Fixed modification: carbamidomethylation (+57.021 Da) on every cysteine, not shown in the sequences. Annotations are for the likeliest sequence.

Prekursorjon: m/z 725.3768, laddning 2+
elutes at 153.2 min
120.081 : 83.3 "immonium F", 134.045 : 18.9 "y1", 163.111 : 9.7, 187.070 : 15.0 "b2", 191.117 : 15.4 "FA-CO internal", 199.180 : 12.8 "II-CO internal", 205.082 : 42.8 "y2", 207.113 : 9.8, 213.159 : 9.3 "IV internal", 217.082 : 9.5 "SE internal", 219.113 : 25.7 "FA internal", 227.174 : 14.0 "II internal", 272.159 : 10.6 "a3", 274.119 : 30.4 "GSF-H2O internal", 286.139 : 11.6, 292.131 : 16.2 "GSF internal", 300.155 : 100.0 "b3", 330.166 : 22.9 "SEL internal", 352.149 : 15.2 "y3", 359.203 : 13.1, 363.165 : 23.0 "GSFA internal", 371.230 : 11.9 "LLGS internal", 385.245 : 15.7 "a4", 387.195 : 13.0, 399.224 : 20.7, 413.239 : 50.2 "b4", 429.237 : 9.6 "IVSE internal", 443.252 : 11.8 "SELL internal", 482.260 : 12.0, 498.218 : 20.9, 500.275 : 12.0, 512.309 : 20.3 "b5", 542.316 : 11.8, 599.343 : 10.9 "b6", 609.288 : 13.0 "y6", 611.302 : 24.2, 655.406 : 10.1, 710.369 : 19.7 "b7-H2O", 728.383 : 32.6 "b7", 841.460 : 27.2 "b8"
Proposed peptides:
1) ADIIVSELLGSFAD (almost certain)
Elemental formula: C65H104N14O23; Monoisotopic mass: 1448.7399 Da; Mass error: -0.6 ppm; Intensity explained: 80%; Bond coverage: 10 of 13; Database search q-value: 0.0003; From protein: Protein arginine N-methyltransferase 5 (PRMT5, O14744); Position in protein: 429-442; Precursor neutral mass: 1448.739 Da; Peptide ends: one end was not made by the enzyme

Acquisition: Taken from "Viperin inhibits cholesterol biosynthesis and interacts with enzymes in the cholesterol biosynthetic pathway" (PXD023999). Source organism: Homo sapiens. Sample details: strain: HEK293T; material: cells; genotype: 3x-FLAG-viperin overexpression; treatment: anti-FLAG pull-down; extract: anti-FLAG immunoprecipitation. The protein sample was treated with trypsin for digestion. Acquisition: HCD on Orbitrap Fusion.